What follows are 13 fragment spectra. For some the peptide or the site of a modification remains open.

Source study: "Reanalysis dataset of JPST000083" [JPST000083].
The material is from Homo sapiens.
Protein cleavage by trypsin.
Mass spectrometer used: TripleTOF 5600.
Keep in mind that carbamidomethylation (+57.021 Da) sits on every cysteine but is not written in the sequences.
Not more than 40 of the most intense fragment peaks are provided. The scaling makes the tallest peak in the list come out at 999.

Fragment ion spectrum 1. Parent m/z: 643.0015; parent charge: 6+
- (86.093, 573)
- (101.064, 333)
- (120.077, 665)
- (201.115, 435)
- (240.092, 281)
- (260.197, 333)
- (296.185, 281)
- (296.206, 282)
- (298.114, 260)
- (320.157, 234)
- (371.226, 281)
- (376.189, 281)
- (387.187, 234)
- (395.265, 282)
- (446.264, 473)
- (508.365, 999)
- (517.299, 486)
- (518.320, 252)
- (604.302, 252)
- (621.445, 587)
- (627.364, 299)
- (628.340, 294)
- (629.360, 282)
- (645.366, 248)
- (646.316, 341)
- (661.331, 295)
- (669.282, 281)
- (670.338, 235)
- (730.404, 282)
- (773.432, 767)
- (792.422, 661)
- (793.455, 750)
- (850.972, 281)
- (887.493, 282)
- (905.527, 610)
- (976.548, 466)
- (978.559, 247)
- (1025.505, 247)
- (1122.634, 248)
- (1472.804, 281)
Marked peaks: -
Candidates, best first: none found
Observed mass: 3851.965 Da

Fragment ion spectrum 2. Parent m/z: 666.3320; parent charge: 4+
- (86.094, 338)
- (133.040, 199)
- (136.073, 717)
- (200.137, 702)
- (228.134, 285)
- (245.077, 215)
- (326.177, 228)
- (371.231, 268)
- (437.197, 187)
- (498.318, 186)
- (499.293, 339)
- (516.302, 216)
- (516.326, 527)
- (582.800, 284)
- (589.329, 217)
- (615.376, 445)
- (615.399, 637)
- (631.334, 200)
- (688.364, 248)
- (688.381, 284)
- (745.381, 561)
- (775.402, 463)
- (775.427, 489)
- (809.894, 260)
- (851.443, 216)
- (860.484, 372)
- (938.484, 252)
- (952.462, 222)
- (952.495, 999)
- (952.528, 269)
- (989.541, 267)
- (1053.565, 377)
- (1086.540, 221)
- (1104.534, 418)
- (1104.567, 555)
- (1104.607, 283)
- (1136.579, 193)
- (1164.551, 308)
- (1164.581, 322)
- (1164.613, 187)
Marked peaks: -
Candidates, best first: unassigned
Observed mass: 2661.299 Da

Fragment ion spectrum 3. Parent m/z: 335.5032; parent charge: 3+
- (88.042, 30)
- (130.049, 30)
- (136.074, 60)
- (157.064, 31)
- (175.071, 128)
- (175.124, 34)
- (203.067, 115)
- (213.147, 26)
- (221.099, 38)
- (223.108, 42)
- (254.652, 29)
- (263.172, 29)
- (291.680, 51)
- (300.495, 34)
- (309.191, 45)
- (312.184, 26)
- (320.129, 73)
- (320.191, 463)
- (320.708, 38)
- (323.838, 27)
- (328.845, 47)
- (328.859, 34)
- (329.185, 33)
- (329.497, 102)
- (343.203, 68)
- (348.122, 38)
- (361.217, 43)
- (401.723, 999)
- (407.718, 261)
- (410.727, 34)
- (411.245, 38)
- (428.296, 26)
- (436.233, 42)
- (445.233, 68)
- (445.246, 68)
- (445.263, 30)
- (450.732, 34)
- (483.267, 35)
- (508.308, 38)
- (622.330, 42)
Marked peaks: [(136.074, "immonium Y"), (175.071, "a2"), (203.067, "b2"), (254.652, "y4-NH3++"), (263.172, "y4++"), (291.680, "y5++"), (320.191, "y6++"), (329.497, "parent-H2O+++"), (348.122, "b3-H2O"), (401.723, "y7++"), (411.245, "y3-NH3"), (436.233, "y8-H2O++"), (445.233, "y8++"), (508.308, "y4-NH3")]
Candidates, best first: {"DSYGGPPRR": 0.80}
Observed mass: 1003.488 Da

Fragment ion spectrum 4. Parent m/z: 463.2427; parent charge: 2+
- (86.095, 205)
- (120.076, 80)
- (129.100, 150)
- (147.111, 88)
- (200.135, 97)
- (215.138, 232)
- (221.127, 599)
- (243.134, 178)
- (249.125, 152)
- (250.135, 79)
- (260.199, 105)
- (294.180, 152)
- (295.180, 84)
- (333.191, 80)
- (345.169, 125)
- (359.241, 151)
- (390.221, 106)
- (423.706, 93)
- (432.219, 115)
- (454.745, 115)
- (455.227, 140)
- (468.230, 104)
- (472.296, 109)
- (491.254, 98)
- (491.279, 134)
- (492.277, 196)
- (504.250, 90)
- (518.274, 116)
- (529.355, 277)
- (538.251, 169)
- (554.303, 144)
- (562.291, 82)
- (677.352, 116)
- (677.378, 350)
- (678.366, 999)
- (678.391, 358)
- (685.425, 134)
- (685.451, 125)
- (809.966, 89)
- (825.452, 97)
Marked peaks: -
Candidates, best first: unknown
Observed mass: 924.471 Da

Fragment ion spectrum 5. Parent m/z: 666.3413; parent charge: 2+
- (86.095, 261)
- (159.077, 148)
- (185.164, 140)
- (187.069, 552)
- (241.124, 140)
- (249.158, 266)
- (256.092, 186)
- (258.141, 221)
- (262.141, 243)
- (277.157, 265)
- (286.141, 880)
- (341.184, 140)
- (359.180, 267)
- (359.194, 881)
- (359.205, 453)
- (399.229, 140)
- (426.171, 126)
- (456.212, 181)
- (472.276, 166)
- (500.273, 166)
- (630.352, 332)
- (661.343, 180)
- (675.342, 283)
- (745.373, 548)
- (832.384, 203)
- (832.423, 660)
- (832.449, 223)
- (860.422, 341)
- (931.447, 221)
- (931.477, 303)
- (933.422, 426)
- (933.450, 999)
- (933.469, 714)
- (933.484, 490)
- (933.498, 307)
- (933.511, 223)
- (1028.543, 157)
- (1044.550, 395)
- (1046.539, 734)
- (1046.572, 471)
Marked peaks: [(86.095, "immonium L/I"), (159.077, "b2"), (258.141, "y2-H2O"), (630.352, "y5"), (860.422, "y7"), (931.477, "y8"), (1044.550, "y9")]
Candidates, best first: {"ASELAETPKEEK": 0.55}
Observed mass: 1330.668 Da

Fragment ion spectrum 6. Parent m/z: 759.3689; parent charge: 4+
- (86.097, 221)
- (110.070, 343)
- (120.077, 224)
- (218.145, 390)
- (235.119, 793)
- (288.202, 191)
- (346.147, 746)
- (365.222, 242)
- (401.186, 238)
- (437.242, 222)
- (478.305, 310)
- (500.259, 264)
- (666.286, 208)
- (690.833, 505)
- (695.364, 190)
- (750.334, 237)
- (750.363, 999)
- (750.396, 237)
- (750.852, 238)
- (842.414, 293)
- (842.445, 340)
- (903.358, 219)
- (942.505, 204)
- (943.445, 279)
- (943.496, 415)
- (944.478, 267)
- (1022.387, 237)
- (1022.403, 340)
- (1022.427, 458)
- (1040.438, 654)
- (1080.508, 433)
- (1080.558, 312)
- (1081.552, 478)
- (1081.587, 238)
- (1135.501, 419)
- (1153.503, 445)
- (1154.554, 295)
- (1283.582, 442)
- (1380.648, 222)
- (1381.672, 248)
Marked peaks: -
Candidates, best first: no peptide assigned
Observed mass: 3033.446 Da

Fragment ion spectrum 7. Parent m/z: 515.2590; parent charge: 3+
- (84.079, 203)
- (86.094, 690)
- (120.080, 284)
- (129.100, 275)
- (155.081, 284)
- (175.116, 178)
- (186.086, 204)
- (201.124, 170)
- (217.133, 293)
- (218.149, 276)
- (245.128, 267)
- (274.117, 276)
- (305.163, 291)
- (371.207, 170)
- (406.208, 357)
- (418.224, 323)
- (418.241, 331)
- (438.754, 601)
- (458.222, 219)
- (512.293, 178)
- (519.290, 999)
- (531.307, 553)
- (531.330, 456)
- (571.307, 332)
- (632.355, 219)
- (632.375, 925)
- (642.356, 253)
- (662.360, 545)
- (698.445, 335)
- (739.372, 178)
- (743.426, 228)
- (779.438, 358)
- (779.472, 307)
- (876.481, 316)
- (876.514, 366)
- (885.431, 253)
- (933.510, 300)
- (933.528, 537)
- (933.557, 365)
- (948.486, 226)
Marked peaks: -
Candidates, best first: not identified
Observed mass: 1542.755 Da

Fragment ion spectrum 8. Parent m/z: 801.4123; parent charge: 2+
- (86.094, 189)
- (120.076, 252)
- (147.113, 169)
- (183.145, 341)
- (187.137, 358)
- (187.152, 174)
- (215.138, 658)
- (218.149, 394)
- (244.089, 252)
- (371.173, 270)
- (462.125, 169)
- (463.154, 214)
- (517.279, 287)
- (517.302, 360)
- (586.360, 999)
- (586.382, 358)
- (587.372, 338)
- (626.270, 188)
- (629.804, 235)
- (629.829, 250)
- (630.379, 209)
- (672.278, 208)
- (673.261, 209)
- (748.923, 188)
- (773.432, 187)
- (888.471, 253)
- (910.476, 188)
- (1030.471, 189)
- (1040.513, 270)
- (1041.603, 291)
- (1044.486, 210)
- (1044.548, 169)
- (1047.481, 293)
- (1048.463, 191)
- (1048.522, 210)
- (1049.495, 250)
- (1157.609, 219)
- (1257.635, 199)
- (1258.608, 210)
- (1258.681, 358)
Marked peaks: -
Candidates, best first: none found
Observed mass: 1600.810 Da

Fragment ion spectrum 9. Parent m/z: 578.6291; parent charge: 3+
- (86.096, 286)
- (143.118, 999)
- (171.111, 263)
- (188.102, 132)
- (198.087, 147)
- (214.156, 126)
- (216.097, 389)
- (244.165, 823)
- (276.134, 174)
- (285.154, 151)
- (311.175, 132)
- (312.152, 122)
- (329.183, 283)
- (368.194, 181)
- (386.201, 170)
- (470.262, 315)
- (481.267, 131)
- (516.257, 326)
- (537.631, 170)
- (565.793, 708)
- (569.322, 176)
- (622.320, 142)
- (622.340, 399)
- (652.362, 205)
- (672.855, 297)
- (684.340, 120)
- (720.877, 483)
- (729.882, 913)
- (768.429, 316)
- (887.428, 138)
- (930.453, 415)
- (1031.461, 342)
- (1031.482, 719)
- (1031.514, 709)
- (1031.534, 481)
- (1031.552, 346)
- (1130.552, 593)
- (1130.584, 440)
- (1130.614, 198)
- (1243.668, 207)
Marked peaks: -
Candidates, best first: unidentified
Observed mass: 1732.865 Da

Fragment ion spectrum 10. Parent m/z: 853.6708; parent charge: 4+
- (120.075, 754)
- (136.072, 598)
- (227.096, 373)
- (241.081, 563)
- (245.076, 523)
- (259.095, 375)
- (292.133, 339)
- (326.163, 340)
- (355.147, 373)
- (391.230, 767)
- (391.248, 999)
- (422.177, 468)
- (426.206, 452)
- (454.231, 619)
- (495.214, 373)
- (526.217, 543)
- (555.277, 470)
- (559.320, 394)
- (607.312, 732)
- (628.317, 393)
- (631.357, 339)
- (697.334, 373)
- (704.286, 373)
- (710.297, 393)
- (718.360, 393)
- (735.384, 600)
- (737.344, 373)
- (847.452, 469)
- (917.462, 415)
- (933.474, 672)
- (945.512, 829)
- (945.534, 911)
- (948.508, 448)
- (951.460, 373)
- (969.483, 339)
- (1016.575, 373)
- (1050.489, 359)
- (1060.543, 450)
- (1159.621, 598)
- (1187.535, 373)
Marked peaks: -
Candidates, best first: unknown
Observed mass: 3410.654 Da

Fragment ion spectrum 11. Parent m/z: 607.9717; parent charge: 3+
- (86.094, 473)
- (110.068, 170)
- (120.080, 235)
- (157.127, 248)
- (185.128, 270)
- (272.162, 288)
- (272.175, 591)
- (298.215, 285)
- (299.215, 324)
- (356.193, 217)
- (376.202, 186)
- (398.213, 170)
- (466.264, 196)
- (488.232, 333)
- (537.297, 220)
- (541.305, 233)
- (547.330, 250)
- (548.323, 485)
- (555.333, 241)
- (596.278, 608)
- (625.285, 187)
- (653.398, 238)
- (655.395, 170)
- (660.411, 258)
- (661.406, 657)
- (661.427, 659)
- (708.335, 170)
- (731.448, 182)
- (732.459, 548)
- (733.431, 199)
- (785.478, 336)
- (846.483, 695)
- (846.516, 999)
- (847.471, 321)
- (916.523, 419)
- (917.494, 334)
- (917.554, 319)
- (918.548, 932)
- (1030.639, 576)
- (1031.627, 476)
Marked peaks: -
Candidates, best first: no confident match
Observed mass: 1820.893 Da

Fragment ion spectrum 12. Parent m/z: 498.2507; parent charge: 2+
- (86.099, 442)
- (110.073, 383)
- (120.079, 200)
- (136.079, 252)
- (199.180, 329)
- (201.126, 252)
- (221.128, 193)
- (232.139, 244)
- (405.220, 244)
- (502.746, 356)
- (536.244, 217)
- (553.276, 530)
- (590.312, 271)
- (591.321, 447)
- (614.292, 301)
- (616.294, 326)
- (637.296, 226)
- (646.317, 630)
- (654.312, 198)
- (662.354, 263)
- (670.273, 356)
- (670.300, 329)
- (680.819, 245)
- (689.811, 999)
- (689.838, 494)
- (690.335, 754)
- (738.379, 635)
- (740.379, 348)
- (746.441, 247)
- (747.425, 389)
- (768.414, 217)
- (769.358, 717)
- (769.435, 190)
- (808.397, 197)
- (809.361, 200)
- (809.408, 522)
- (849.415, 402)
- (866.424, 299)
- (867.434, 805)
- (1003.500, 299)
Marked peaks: -
Candidates, best first: unidentified
Observed mass: 994.487 Da

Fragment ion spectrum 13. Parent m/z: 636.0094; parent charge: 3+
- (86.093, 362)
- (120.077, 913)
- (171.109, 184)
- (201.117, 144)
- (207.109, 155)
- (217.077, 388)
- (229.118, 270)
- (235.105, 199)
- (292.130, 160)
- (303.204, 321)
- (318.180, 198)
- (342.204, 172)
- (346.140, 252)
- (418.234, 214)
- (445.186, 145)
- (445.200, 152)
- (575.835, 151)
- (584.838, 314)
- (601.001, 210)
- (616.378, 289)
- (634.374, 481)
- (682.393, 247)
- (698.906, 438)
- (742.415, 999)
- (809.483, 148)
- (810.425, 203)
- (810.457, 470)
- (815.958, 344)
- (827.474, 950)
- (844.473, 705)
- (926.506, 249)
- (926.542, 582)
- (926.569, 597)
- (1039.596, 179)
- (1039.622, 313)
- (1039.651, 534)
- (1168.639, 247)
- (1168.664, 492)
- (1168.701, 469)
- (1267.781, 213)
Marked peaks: [(575.835, "y10-H2O++"), (584.838, "y10++"), (634.374, "y11++"), (926.542, "y8"), (1168.664, "y10")]
Candidates, best first: {"MAGPGPGAVLESPRQLLGR": 0.35}
Observed mass: 1905.006 Da